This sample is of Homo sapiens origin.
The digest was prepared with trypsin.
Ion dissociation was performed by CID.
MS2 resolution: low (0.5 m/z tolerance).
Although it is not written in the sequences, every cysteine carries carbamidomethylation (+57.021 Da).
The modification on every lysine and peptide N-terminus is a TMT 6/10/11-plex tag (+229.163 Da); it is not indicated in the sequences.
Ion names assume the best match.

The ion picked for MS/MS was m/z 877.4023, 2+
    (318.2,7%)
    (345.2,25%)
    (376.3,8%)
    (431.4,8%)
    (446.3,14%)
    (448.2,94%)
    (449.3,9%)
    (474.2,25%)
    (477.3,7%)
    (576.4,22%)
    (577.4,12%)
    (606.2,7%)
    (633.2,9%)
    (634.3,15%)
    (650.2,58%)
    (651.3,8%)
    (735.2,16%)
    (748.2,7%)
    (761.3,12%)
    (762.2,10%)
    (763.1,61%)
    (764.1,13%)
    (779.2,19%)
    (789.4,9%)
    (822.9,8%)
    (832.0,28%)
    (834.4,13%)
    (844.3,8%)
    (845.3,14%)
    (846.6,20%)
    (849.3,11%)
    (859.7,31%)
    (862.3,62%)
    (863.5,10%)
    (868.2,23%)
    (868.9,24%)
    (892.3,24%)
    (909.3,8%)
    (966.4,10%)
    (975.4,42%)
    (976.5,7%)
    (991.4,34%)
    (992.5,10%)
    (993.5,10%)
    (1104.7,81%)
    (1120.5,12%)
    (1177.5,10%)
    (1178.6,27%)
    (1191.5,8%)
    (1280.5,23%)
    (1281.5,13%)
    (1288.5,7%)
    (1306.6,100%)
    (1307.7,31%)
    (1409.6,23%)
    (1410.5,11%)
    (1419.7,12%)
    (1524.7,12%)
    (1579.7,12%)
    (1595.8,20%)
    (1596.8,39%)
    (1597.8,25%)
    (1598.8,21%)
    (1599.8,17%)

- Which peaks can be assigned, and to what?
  {"y3 +LCR": 448.2, "y5 +SD": 650.2, "y6 +E": 779.2, "y7 +L": 892.3, "y8 +V": 991.4, "y9 +E": 1120.5, "y10 +C": 1280.5, "y11 +E": 1409.6, "b1 +D": 345.2, "b2 +E": 474.2, "b3 +C": 634.3, "b4 +E": 763.1, "b5 +V": 862.3, "b6 +L": 975.4, "b7 +E": 1104.7, "b8 +S": 1191.5, "b9 +D": 1306.6, "b10 +L": 1419.7, "b11 +C": 1579.7, "y2-NH3": 318.2, "y5-NH3": 633.2, "y6-H2O": 761.3, "b5-H2O": 844.3, "b9-H2O": 1288.5, "a2": 446.3, "a3": 606.2, "a4": 735.2, "a5": 834.4, "precursor-H2O(2+)": 868.2, "y3 iso1": 449.3, "y5 iso1": 651.3, "b4 iso1": 764.1, "b5 iso1": 863.5, "b6 iso1": 976.5, "y8 iso1": 992.5, "y10 iso1": 1281.5, "b9 iso1": 1307.7, "y11 iso1": 1410.5}

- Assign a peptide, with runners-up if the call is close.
  DECEVLESDLCR
Assignment confidence: very high

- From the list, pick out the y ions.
  y3, y5, y6, y7, y8, y9, y10 and y11.

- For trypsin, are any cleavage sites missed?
  No missed sites.